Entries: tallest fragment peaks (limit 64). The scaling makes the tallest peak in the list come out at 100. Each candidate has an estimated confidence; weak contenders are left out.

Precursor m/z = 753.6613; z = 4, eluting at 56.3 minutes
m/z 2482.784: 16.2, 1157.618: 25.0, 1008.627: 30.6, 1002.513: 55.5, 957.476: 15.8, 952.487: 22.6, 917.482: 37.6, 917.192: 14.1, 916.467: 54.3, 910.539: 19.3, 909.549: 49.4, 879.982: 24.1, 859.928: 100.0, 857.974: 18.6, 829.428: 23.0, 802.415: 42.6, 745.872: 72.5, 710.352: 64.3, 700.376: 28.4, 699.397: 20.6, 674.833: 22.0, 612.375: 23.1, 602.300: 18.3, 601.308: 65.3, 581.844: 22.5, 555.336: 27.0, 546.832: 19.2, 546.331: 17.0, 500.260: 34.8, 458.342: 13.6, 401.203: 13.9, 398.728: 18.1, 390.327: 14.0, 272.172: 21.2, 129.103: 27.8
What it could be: no peptide assigned

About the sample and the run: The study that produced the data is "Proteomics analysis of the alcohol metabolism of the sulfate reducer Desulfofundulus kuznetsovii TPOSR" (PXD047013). Sample organism: Desulfofundulus sp. TPOSR. The sample: strain: TPOSR (DSM 110707); genome: GCF_011393055.1; material: cells; treatment: lactate (20 mM) as electron donor; time: mid-exponential phase. The protein sample was treated with trypsin for digestion. The instrument in this experiment was Orbitrap Exploris 480; ions were fragmented by HCD.